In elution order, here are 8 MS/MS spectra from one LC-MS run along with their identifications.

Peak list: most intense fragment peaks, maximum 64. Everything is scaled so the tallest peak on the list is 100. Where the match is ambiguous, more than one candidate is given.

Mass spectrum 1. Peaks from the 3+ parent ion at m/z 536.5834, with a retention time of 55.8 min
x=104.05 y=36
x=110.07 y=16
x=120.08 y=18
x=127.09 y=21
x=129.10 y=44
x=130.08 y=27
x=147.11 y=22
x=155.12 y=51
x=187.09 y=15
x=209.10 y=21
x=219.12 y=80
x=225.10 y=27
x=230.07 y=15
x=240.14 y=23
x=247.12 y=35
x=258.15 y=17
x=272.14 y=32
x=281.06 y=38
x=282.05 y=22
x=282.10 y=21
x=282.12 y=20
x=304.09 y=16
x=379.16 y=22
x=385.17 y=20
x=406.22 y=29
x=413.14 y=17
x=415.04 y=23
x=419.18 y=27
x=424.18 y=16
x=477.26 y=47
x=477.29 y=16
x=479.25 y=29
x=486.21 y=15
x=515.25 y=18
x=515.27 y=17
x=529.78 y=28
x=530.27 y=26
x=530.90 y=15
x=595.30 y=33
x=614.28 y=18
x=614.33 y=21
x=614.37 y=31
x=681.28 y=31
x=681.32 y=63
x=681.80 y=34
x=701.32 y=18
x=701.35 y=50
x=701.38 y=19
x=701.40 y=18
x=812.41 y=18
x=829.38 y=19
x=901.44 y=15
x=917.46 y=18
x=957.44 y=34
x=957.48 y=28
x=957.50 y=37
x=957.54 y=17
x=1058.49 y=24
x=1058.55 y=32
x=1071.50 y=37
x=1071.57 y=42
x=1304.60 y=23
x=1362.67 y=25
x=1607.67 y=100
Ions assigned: 147.11 = y1, 406.22 = y4, 477.26 = y5, 614.33 = y6, 701.35 = y7, 829.38 = y8, 957.48 = y10, 479.25 = y10++, 1058.55 = y11, 529.78 = y11++, 595.30 = y12++, 1304.60 = y13, 681.32 = y14++, 247.12 = b2, 419.18 = b4, 129.10 = y1-H2O, 812.41 = y8-NH3, 240.14 = b3-CH4SO, 486.21 = b5-CH4SO, 219.12 = a2, 515.25 = precursor-CH4SO+++, 530.90 = precursor-NH3+++, 104.05 = Imm-M, 110.07 = Imm-H
Proposed sequence: M(ox)VGDMTGAQSHASTAK
Estimated confidence: 0.99
Modifications: oxidation on M1
Theoretical neutral mass: 1606.7079 Da
Matched intensity: 42%
Cleavages seen: 11 of 15
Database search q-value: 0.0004
Protein's organism: Mus musculus

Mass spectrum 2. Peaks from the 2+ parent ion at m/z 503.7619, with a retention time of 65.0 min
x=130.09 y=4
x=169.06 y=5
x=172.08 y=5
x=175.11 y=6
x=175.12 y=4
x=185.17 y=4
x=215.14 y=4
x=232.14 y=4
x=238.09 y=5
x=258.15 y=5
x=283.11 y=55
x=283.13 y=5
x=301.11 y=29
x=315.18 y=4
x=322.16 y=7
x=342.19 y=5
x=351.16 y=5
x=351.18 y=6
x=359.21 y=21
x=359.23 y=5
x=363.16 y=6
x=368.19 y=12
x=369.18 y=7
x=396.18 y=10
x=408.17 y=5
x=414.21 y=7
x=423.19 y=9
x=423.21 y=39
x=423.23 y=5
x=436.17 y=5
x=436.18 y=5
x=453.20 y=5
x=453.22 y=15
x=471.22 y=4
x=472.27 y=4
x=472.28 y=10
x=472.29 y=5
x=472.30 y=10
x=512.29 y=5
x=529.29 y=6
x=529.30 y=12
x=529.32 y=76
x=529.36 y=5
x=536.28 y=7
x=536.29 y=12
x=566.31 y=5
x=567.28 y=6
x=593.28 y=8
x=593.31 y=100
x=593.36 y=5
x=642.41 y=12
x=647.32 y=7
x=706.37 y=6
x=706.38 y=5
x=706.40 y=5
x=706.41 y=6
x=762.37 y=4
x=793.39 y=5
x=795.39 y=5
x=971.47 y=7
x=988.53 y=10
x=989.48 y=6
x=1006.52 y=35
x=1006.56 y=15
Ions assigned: 175.12 = y1, 322.16 = y2, 423.21 = y3, 536.29 = y4, 593.31 = y5, 706.40 = y6, 301.11 = b3, 414.21 = b4, 471.22 = b5, 359.21 = y3-CH4SO, 472.29 = y4-CH4SO, 529.32 = y5-CH4SO, 169.06 = b2-H2O, 283.11 = b3-H2O, 396.18 = b4-H2O, 453.22 = b5-H2O, 566.31 = b6-H2O, 567.28 = b6-NH3, 1006.52 = precursor, 172.08 = int(GN), 215.14 = int(IT), 342.19 = int(GNLG)
Proposed sequence: EGNLGITM(ox)R
Estimated confidence: 0.99
Modifications: oxidation on M8
Theoretical neutral mass: 1005.4913 Da
Matched intensity: 63%
Cleavages seen: 6 of 8
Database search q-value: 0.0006
Protein's organism: Mus musculus

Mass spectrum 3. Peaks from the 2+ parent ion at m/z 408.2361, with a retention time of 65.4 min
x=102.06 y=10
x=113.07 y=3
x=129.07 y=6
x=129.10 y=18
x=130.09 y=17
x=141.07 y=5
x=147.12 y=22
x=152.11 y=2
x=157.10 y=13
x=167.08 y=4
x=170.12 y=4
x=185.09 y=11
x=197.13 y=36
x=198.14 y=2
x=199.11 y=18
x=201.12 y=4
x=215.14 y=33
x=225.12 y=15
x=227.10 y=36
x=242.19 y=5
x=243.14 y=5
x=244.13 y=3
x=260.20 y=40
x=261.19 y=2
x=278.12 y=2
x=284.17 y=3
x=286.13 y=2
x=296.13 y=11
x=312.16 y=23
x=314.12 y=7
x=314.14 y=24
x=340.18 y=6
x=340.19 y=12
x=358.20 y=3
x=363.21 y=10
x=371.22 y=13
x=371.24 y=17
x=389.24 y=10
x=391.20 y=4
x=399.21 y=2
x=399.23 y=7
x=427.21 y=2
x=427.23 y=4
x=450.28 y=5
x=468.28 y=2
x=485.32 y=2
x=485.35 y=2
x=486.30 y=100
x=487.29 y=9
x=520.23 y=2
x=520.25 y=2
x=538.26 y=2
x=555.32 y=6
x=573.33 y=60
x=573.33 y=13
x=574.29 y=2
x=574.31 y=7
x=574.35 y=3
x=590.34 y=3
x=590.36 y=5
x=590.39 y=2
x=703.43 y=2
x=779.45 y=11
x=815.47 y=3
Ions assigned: 147.12 = y1, 260.20 = y2, 389.24 = y3, 486.30 = y4, 573.33 = y5, 243.14 = b2, 427.23 = b4, 129.10 = y1-H2O, 130.09 = y1-NH3, 242.19 = y2-H2O, 371.24 = y3-H2O, 468.28 = y4-H2O, 555.32 = y5-H2O, 225.12 = b2-H2O, 312.16 = b3-H2O, 538.26 = b5-H2O, 102.06 = a1, 215.14 = a2, 399.23 = precursor-H2O++, 815.47 = precursor, 157.10 = int(SP-CO), 167.08 = int(SP-H2O), 185.09 = int(SP), 199.11 = int(PE-CO), 201.12 = int(LS), 227.10 = int(PE), 296.13 = int(SPE-H2O), 314.14 = int(SPE), 340.19 = int(PEL)
Proposed sequence: ELSPELK
Estimated confidence: 0.99
Modifications: none
Theoretical neutral mass: 814.4436 Da
Matched intensity: 74%
Cleavages seen: 5 of 6
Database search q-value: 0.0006

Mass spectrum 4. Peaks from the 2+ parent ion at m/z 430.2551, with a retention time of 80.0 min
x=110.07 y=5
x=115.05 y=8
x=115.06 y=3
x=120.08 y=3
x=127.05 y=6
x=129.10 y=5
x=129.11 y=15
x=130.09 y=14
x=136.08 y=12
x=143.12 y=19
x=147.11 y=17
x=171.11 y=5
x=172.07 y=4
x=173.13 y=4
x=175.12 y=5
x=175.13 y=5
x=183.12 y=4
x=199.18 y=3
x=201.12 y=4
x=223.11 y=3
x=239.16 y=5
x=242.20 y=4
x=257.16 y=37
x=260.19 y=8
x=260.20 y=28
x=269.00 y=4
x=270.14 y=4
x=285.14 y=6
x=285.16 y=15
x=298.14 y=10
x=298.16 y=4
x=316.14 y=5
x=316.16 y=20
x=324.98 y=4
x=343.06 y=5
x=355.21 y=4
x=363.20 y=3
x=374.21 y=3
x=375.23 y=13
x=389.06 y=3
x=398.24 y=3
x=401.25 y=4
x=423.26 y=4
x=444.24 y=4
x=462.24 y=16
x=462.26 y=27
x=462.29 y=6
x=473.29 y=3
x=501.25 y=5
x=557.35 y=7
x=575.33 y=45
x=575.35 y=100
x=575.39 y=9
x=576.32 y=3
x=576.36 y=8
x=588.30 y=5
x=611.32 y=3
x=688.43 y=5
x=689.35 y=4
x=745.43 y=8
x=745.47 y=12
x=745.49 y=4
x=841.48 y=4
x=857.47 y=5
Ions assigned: 147.11 = y1, 260.20 = y2, 375.23 = y3, 462.26 = y4, 575.35 = y5, 688.43 = y6, 745.43 = y7, 115.05 = b2, 172.07 = b3, 285.16 = b4, 398.24 = b5, 129.11 = y1-H2O, 130.09 = y1-NH3, 444.24 = y4-H2O, 557.35 = y5-H2O, 257.16 = a4, 143.12 = int(GI-CO), 171.11 = int(GI), 173.13 = int(IS-CO), 183.12 = int(IS-H2O), 201.12 = int(IS), 298.14 = int(ISD-H2O), 316.16 = int(ISD), 576.36 = y5 iso1
Proposed sequence: GGGIISDLK
Estimated confidence: 0.95
Modifications: none
Theoretical neutral mass: 858.4811 Da
Matched intensity: 61%
Cleavages seen: 7 of 8
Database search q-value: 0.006
Protein's organism: Mus musculus

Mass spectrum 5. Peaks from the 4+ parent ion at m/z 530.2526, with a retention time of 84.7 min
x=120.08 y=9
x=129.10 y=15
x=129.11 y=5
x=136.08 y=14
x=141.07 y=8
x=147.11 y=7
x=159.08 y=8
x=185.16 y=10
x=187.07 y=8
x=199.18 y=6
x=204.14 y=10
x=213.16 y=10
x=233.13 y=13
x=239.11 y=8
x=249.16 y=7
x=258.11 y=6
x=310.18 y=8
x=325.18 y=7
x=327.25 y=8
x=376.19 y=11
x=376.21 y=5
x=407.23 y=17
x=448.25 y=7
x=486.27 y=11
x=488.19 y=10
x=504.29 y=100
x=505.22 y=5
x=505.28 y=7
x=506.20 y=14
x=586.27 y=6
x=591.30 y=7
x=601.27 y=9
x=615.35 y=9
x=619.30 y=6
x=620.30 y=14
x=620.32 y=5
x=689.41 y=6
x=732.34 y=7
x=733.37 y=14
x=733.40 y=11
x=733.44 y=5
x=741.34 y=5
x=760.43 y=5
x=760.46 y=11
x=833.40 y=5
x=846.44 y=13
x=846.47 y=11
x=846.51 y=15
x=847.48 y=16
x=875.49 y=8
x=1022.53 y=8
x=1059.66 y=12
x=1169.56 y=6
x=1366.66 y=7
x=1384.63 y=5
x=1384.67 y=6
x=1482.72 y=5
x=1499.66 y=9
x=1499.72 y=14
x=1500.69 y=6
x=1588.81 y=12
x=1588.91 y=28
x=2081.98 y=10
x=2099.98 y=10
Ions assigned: 147.11 = y1, 310.18 = y2, 407.23 = y3, 504.29 = y4, 689.41 = y6, 760.43 = y7, 875.49 = y8, 1022.53 = y9, 1169.56 = y10, 1384.67 = y13, 1499.66 = y14, 187.07 = b2, 258.11 = b3, 506.20 = b5, 619.30 = b6, 129.10 = y1-H2O, 486.27 = y4-H2O, 615.35 = y5-NH3, 1366.66 = y13-H2O, 1482.72 = y14-NH3, 741.34 = y14-H2O++, 488.19 = b5-H2O, 601.27 = b6-H2O, 120.08 = Imm-F, 136.08 = Imm-Y, 1500.69 = y14 iso1
Proposed sequence: ADAM(ox)TLDGGTM(ox)FDAGKPPYK
Estimated confidence: 0.99
Modifications: oxidation on M4 and oxidation on M11
Theoretical neutral mass: 2116.9445 Da
Matched intensity: 46%
Cleavages seen: 14 of 19
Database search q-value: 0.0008
Protein's organism: Mus musculus

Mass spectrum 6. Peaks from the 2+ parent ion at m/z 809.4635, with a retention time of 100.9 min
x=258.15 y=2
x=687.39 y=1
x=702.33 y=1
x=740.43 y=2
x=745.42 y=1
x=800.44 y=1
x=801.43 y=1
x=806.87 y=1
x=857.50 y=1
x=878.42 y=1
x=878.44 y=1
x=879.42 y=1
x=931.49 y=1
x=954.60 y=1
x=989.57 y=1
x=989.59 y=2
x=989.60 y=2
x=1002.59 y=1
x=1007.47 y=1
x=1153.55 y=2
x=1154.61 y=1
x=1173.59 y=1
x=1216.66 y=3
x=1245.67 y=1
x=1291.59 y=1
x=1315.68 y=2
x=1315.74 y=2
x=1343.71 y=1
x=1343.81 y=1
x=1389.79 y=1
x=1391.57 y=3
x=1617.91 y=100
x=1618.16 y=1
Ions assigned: 687.39 = y7, 800.44 = y8, 857.50 = y9, 931.49 = b8, 1002.59 = b9, 1173.59 = b11, 1343.71 = b13, 258.15 = y2-NH3, 801.43 = b7-NH3
Proposed sequence: GRWYVVGLAGNAVQK
Estimated confidence: 0.90
Modifications: none
Theoretical neutral mass: 1616.8787 Da
Matched intensity: 8%
Cleavages seen: 6 of 14
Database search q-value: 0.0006

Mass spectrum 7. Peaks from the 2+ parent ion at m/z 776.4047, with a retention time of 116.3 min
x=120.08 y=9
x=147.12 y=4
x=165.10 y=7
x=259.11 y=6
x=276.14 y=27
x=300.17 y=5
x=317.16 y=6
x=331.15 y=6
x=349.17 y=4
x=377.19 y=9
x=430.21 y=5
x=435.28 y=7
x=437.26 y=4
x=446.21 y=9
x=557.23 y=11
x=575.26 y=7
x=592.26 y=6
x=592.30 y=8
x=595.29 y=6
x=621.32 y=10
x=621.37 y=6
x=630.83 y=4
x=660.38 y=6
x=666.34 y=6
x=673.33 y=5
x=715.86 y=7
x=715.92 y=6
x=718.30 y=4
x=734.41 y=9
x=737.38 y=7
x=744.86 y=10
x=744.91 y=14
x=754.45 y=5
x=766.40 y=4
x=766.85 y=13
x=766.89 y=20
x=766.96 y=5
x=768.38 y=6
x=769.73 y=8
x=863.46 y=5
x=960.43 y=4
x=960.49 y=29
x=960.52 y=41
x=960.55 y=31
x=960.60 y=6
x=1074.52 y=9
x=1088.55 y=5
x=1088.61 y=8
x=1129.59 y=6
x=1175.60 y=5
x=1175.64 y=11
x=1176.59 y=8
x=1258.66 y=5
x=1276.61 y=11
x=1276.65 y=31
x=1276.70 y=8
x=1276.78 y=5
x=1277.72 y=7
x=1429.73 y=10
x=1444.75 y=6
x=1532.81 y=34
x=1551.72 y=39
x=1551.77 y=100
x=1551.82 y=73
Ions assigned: 435.28 = y3, 621.32 = y5, 734.41 = y6, 863.46 = y7, 960.52 = y8, 1088.55 = y9, 1175.60 = y10, 1276.65 = y11, 276.14 = b2, 377.19 = b3, 592.26 = b5, 1258.66 = y11-H2O, 259.11 = b2-NH3, 446.21 = b4-H2O, 575.26 = b5-NH3, 120.08 = a1, 1551.77 = precursor
Proposed sequence: FQTSQPELGELFR
Estimated confidence: 0.99
Modifications: none
Theoretical neutral mass: 1550.7729 Da
Matched intensity: 36%
Cleavages seen: 8 of 12
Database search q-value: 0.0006
Protein's organism: Mus musculus

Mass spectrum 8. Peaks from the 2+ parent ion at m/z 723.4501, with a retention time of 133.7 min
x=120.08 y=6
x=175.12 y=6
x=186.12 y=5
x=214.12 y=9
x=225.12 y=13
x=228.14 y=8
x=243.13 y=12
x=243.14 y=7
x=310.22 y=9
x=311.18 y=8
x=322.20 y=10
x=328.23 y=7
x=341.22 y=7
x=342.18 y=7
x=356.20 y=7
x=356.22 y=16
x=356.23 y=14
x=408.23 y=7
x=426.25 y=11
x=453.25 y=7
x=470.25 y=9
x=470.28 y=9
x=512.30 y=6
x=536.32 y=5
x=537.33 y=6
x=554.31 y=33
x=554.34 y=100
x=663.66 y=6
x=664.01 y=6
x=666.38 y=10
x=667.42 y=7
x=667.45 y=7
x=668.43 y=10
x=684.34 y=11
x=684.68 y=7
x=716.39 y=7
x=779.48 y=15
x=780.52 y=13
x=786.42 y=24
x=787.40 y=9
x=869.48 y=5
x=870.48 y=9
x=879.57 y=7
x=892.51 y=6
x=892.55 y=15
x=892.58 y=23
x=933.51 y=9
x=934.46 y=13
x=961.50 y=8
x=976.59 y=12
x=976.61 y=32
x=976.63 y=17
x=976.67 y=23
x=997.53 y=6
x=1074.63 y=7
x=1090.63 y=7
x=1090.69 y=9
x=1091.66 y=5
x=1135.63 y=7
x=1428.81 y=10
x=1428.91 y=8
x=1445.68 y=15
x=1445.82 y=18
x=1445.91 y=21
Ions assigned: 554.34 = y5, 667.42 = y6, 780.52 = y7, 879.57 = y8, 976.61 = y9, 1090.69 = y10, 243.13 = b2, 356.22 = b3, 470.25 = b4, 666.38 = b6, 779.48 = b7, 892.55 = b8, 537.33 = y10-NH3++, 225.12 = b2-H2O, 453.25 = b4-NH3, 328.23 = a3, 341.22 = int(LLN), 408.23 = int(PPNV)
Proposed sequence: (ac)-SLLNPVLLPPNVK
Estimated confidence: 0.99
Modifications: acetylation on the N-terminus
Theoretical neutral mass: 1444.8654 Da
Matched intensity: 38%
Cleavages seen: 7 of 12
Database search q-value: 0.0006
Protein's organism: Mus musculus

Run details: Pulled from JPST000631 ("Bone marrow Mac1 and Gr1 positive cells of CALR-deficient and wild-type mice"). Species of origin: Mus musculus. Sample conditions: material: bone marrow Mac1+ Gr1+ cells; genotype: hematopoietic Calr knockout (Mx-cre;Calr f/-). The digest was prepared with trypsin. Mass spectrometer used: TripleTOF 5600.